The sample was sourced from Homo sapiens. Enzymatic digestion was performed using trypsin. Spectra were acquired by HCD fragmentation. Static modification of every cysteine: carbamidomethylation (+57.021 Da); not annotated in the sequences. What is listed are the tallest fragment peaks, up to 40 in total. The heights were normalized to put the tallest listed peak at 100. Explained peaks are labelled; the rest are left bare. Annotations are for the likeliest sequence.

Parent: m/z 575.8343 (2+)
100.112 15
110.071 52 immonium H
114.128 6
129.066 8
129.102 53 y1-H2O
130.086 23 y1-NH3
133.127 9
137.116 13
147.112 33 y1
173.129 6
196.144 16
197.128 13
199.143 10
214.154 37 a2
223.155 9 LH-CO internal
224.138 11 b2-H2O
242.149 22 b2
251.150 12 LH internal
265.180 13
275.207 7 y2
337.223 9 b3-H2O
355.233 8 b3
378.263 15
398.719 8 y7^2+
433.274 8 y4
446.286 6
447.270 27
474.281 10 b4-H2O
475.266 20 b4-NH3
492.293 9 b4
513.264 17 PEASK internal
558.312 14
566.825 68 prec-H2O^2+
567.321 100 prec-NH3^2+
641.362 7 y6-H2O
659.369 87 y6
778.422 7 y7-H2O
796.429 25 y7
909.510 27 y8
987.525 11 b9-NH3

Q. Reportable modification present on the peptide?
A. None.

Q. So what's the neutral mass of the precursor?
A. Mass (neutral) 1149.654 Da, computed as (m/z − 1.00728) × 2.

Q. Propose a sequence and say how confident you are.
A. QILHPEASKK, probability 90%

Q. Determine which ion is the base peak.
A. That peak, m/z 567.321, is prec-NH3^2+: the whole peptide after loss of ammonia.

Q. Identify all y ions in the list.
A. y1, y2, y4, y6, y7 and y8.

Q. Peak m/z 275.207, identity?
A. That peak, m/z 275.207, is y2: the last 2 residues (KK), charge 1+.

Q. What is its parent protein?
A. Epithelial splicing regulatory protein 1 (ESRP1, Q6NXG1), residues 116 to 125.